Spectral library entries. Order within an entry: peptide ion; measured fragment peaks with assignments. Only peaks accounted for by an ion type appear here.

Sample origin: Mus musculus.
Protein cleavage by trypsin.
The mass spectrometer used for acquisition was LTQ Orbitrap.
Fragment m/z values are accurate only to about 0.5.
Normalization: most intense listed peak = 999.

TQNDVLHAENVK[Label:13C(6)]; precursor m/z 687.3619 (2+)
441.04 95 b4-H2O
459.21 210 b4
477.21 126 y4-H2O
540.12 133 b5-H2O
558.15 116 b5
561.89 106 b10 2+
566.30 368 y5
567.19 99 y5 iso1
572.59 472 y10 2+
654.28 105 b6-NH3
678.64 803 precursor-H2O 2+
703.34 693 y6
790.30 121 b7-H2O
808.29 307 b7
816.40 999 y7
817.54 177 y7 iso1
879.38 261 b8
915.36 544 y8
916.46 104 y8 iso1
1008.44 317 b9
1009.50 95 b9 iso1
1030.47 249 y9
1122.37 120 b10
1127.53 113 y10-NH3
1144.60 509 y10
1145.72 125 y10 iso1
1221.52 440 b11
Chance of being right: 99%